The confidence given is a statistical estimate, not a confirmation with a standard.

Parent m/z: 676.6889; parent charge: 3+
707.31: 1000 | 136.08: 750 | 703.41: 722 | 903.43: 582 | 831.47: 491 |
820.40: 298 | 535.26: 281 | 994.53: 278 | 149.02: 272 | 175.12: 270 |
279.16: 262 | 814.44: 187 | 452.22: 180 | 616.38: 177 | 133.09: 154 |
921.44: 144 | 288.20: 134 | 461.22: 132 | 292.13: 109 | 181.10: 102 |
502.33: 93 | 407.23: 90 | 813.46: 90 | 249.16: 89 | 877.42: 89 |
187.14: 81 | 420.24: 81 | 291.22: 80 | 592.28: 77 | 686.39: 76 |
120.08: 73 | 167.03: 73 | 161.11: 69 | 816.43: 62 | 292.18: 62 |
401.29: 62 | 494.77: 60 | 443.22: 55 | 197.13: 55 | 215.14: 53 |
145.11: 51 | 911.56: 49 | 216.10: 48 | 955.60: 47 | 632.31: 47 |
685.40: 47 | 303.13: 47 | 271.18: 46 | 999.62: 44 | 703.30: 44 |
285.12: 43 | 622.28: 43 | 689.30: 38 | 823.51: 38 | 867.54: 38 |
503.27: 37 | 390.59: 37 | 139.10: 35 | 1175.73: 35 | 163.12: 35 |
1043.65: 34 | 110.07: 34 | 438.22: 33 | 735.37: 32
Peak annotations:
  175.12 y1 +R
  288.20 y2 +L
  401.29 y3 +I
  502.33 y4 +T
  616.38 y5 +N
  703.41 y6 +S
  831.47 y7 +Q
  994.53 y8 +Y
  292.18 b1 +[+144.1021]-F
  420.24 b2 +Q
  535.26 b3 +D
  592.28 b4 +G
  707.31 b5 +D
  820.40 b6 +L
  921.44 b7 +T
  271.18 y2-17
  685.40 y6-18
  686.39 y6-17
  813.46 y7-18
  814.44 y7-17
  407.23 y7-18^2+
  689.30 b5-18
  903.43 b7-18
  187.14 internal-LT-28
  197.13 internal-LT-18
  215.14 internal-LT
  216.10 internal-QS
  285.12 internal-SNT-18
  292.13 internal-YQ
  303.13 internal-SNT
  120.08 imm. F
  136.08 imm. Y
Likeliest peptide: [+144.1021]-FQDGDLTLYQSNTILR
Assignment confidence: secure, 99%
Competing matches: none
Modifications: an iTRAQ 4-plex tag on the N-terminus | Monoisotopic mass: 2027.0446 Da | Precursor mass error: +0.2 ppm | Residues the ladder does not order: none

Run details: The sample was sourced from Homo sapiens. Quantitative proteomics comparing a metastatic clone of the colorectal cancer cell line HCT116 with its non-metastatic parent clone. Samples were iTRAQ 4-plex labelled (metastatic: 116/117. Conditions of this sample: strain: HCT116; material: cells; health: colorectal cancer; itraq mix: metastatic clone (116, 117) vs non-metastatic parent clone (114, 115). The sample was digested using trypsin. Mass spectrometer used: LTQ Orbitrap Velos.